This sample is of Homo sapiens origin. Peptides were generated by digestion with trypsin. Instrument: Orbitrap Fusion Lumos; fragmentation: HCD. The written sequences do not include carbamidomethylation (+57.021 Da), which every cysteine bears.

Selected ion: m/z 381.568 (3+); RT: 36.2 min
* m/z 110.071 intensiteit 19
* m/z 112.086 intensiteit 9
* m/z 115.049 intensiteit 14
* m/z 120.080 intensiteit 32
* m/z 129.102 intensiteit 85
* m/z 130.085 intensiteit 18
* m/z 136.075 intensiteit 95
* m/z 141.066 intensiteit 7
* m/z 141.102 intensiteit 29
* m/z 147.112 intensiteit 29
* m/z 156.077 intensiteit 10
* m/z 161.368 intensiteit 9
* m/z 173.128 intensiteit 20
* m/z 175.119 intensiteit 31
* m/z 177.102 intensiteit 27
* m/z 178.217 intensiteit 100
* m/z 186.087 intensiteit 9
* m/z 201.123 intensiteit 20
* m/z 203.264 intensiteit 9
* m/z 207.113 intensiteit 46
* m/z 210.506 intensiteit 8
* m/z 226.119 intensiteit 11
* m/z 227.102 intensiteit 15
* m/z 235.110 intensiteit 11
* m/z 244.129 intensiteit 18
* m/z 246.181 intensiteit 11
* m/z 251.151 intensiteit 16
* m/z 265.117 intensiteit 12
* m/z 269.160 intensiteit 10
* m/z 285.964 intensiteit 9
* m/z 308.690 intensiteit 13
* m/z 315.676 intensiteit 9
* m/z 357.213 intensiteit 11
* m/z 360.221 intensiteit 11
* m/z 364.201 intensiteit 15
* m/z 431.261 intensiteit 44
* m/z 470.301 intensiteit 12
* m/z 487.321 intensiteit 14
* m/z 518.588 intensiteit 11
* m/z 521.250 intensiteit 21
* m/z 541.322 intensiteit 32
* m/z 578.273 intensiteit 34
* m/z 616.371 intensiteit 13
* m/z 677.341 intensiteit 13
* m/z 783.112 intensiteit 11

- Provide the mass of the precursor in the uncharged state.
  That works out to 1141.682 Da: (m/z − 1.00728) × 3.

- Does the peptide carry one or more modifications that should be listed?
  Yes. The peptide carries the following: a diglycine remnant of ubiquitin on K5.

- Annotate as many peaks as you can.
  y1 +K 147.112
y2 +V 246.181
y3 +N 360.221
y4 +A 431.261
b2 +KD 244.129
b3 +L 357.213
b4 +L 470.301
y1-H2O 129.102
y1-NH3 130.085
b2-H2O 226.119
b2-NH3 227.102

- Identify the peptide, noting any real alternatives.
  KDLLK(gg)ANVK - firm, 99%

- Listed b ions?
  b2, b3 and b4.

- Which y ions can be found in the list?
  y1, y2, y3 and y4.